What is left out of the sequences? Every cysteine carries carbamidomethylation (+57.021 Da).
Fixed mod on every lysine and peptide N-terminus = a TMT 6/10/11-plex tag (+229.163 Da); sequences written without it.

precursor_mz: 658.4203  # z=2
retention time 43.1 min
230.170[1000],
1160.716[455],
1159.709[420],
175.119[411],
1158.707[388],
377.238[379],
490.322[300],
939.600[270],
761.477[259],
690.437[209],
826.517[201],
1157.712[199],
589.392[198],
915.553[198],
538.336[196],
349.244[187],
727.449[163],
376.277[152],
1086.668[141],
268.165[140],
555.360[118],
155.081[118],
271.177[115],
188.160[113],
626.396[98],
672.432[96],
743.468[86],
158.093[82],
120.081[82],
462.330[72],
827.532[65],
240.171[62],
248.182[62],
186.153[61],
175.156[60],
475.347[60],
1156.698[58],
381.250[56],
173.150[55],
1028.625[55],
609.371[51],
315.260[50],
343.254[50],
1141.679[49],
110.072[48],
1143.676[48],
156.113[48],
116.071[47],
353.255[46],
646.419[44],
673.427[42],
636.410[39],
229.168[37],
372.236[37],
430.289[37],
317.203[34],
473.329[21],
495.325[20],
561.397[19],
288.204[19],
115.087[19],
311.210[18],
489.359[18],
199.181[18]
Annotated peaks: {"y1": 175.12, "y2": 288.20, "y5": 555.36, "y6": 626.40, "y7": 727.45, "y8": 826.52, "y9": 939.60, "b1": 377.24, "b2": 490.32, "b3": 589.39, "b4": 690.44, "b5": 761.48, "b7": 915.55, "b8": 1028.63, "y1-NH3": 158.09, "y2-NH3": 271.18, "y5-NH3": 538.34, "y6-NH3": 609.37, "b4-H2O": 672.43, "b5-H2O": 743.47, "a1": 349.24, "a2": 462.33, "a3": 561.40, "internal-PG": 155.08, "internal-PGI": 268.17, "internal-PGII": 381.25, "imm. F": 120.08, "tag ion": 230.17}
Candidate: FLVTAPGIIR
Confidence: 99%
Monoisotopic mass: 1314.8226 Da; Cleavages seen: 8 of 9; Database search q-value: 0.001; Protein: CD109 antigen (CD109, Q6YHK3); Position in protein: 28-37; Protein's organism: Homo sapiens; Observed mass: 1314.826 Da; Order taken from the database: P6-G7

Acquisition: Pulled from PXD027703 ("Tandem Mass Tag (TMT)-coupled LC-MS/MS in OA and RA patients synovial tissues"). This one is from Homo sapiens. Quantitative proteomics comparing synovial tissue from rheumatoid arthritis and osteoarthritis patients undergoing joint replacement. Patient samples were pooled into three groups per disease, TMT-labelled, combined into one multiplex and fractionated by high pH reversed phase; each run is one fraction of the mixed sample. Recorded for this sample: run type: fraction series; material: synovial tissue; mixed groups: rheumatoid arthritis pools and osteoarthritis pools; extract: high pH reversed-phase peptide fraction. Protein cleavage by trypsin. Tandem mass spectra were obtained on Q Exactive by means of HCD fragmentation.